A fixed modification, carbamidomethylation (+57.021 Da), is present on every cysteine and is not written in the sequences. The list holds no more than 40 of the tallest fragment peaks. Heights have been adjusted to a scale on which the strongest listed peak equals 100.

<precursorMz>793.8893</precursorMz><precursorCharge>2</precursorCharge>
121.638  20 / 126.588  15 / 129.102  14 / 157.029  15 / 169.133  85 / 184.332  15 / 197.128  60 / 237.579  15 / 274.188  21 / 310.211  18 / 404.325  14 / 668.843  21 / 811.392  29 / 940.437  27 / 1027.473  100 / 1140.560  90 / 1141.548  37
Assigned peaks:
| m/z | ion |
|---|---|
| 274.188 | y2 |
| 811.392 | y7 |
| 940.437 | y8 |
| 1027.473 | y9 |
| 1140.560 | y10 |
| 668.843 | y12++ |
| 169.133 | internal-PV-CO |
| 197.128 | internal-PV |
| 310.211 | internal-PVL |
Top candidate: YSPVLSESYGTEVR - probable, 90%
Modifications: none; Elemental formula: C70H107N17O25; Precursor error: +1.0 ppm; Explained intensity: 76%; Backbone bonds with an ion: 6 of 13; Protein's organism: Aspergillus brasiliensis; Measured neutral mass: 1585.764 Da

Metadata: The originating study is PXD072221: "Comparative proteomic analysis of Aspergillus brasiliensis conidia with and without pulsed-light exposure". The sample under study is from Aspergillus brasiliensis CBS 101740. Sample details: strain: CBS 101740; material: conidia; treatment: untreated control; dose: 0 J/cm2. Proteins were proteolysed with trypsin. Recorded on Q Exactive HF.